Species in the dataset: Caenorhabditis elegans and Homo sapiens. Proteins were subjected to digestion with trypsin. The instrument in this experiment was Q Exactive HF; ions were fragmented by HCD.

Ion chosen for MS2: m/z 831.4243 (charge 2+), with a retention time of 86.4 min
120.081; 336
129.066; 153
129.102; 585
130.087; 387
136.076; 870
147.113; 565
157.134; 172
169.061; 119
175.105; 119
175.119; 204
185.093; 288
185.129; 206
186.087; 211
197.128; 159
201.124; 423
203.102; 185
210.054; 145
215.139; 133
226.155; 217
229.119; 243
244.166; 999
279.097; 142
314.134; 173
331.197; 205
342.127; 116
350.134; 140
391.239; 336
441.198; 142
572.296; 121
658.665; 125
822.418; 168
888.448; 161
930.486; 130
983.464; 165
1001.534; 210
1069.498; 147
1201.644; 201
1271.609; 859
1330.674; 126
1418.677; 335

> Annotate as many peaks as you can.
120.081 = imm F | 129.102 = y1-H2O+ | 130.087 = y1-NH3+ | 147.113 = y1+ | 175.105 = a2+ | 185.093 = b2-H2O+ | 201.124 = internal TV | 203.102 = b2+ | 226.155 = y2-H2O+ | 244.166 = y2+ | 314.134 = b3-H2O+ | 342.127 = internal PED | 391.239 = y3+ | 822.418 = prec-H2O++ | 888.448 = y7+ | 930.486 = b8+ | 1001.534 = y8+ | 1201.644 = y10+ | 1271.609 = b11+ | 1330.674 = y11+ | 1418.677 = b12+

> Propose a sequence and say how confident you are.
* TTEETVIRPEDFPK 99%

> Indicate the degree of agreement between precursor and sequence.
Expected m/z 831.4227; deviation +1.9 ppm.

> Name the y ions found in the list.
y1, y2, y3, y7, y8, y10 and y11.

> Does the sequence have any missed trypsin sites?
No missed sites.

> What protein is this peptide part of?
Cell death protein 4 (ced-4, P30429, Caenorhabditis elegans), residues 518 to 531.